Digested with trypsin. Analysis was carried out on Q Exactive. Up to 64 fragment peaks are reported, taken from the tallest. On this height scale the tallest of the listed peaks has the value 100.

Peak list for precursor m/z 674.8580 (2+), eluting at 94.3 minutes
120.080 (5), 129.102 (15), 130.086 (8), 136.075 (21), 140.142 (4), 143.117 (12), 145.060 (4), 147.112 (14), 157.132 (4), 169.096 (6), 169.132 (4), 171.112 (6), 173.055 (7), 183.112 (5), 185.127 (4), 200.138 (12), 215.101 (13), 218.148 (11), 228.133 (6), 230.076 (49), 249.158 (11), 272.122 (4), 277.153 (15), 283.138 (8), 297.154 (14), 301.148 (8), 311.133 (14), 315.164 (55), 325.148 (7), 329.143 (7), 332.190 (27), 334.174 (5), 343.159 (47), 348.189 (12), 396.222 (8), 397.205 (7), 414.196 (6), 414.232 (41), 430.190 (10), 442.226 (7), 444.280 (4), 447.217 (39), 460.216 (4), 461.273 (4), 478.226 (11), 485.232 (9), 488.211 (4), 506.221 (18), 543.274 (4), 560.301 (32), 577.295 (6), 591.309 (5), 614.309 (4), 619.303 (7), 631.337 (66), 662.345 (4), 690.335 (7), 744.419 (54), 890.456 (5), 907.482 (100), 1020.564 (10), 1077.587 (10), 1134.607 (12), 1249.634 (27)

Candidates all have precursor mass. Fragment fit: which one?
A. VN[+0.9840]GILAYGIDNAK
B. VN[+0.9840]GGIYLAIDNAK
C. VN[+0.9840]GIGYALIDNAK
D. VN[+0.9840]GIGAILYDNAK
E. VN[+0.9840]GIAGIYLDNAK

B, peptide VN[+0.9840]GGIYLAIDNAK.

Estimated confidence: secure, 99%
Fragment ions: y8 (907.482), y6 (631.337), y3-17 (315.164), y7 (744.419), DN internal (230.076), IDN internal (343.159), a5 (414.232), y4 (447.217), y5 (560.301), y3 (332.190), y12 (1249.634), imm(Y) (136.075), y1-18 (129.102), IY internal (277.153), b4-18 (311.133), y1 (147.112), b2 (215.101), y2-18 (200.138), YLA internal (348.189), GI-28 internal (143.117), y11 (1134.607), IY-28 internal (249.158), y2 (218.148), y10 (1077.587), y9 (1020.564), y4-17 (430.190), a4 (301.148), y1-17 (130.086), b4 (329.143), b5 (442.226), N[+0.9840]G internal (173.055), GGI internal (228.133), GI internal (171.112), AIDN internal (414.196), y8-17 (890.456), GIY internal (334.174), LA-28 internal (157.132), LA internal (185.127), N[+0.9840]G-28 internal (145.060), y6-17 (614.309), IYLA internal (461.273), y5-17 (543.274), b3 (272.122)